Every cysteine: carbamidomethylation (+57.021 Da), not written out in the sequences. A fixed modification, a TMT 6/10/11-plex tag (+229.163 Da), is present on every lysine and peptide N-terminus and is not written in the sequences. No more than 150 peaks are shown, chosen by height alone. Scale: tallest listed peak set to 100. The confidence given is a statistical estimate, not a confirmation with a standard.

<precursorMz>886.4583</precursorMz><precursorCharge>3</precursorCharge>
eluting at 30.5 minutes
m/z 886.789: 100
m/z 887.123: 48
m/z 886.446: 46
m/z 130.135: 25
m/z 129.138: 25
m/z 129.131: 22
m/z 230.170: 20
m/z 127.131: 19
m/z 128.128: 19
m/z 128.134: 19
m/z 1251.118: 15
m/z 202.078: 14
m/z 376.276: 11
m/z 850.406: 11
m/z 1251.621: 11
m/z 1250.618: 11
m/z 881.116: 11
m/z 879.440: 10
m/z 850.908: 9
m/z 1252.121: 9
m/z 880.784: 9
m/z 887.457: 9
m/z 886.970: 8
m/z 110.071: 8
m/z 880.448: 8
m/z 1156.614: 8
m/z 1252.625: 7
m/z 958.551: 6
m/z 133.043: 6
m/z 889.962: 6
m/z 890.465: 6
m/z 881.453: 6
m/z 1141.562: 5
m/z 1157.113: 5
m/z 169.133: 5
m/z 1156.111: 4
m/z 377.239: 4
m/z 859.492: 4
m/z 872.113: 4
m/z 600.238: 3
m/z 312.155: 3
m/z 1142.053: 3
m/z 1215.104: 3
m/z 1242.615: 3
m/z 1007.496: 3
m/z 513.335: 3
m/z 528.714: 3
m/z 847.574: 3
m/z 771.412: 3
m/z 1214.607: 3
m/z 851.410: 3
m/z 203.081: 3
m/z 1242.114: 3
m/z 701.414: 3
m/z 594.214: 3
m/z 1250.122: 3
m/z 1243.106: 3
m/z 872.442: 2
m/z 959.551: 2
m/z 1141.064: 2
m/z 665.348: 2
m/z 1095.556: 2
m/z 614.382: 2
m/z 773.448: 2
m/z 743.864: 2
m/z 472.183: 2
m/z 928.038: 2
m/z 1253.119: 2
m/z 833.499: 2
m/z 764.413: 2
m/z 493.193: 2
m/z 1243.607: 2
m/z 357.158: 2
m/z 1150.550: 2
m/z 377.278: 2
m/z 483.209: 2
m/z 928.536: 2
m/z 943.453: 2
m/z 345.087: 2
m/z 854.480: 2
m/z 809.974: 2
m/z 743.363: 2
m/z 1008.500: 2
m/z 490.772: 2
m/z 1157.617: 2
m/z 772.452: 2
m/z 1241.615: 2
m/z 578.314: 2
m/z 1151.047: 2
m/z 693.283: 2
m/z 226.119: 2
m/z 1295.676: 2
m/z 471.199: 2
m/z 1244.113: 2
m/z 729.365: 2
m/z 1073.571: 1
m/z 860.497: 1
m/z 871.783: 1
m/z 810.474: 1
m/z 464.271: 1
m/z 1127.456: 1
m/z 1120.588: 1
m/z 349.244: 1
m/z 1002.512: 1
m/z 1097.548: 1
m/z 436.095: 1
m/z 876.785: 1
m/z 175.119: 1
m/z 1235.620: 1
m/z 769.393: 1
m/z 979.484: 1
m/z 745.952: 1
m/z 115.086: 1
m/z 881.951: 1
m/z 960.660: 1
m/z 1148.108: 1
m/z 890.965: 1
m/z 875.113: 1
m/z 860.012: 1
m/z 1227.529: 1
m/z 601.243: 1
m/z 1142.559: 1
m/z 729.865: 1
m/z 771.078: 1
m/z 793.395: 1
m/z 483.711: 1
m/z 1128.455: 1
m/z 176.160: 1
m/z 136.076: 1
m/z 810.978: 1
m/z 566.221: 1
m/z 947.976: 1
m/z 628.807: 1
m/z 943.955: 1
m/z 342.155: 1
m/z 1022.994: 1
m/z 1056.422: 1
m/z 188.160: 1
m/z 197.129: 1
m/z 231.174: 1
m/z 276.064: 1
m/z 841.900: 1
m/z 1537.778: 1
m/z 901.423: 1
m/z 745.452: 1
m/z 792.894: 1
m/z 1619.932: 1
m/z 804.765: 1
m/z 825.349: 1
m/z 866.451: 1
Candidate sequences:
#1 FSNSVDQINQTVDVSASTHK, carrying a sodium ion in place of a proton (+21.982 Da) at an undetermined site, probability 90%
Identified fragments:
y1 376.276
y2 513.335
y3 614.382
y4 701.414
y5 772.452
y6 859.492
y7 958.551
y8 1095.556
y10 1295.676
y12 1537.778
y12++ 769.393
y14++ 889.962
y18++ 1097.548
y19++ 1141.064
b1 377.239
b2 464.271
b3 578.314
b4 665.348
b5 764.413
b6 879.440
b7 1007.496
b8 1120.588
a1 349.244
immonium H 110.071
whole tag 230.170
reporter 127.131
reporter 128.128
reporter 128.134
reporter 129.131
reporter 129.138
reporter 130.135
whole tag isotope 231.174
y1 isotope 377.278
y6 isotope 860.497
b6 isotope 880.448
b6 2nd isotope 881.453
y14++ isotope 890.465
y14++ 2nd isotope 890.965
y7 isotope 959.551
b7 isotope 1008.500
y19++ isotope 1141.562
y19++ 2nd isotope 1142.053
y19++ 3rd isotope 1142.559

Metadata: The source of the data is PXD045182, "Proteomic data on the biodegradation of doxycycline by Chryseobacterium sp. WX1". Organism of origin: Chryseobacterium sp. P567. Sample conditions: strain: WX1; material: cells; time: 24 h; medium: doxycycline degradation medium. Cleaved with trypsin. MS2 spectra: HCD, acquired on Orbitrap Exploris 480.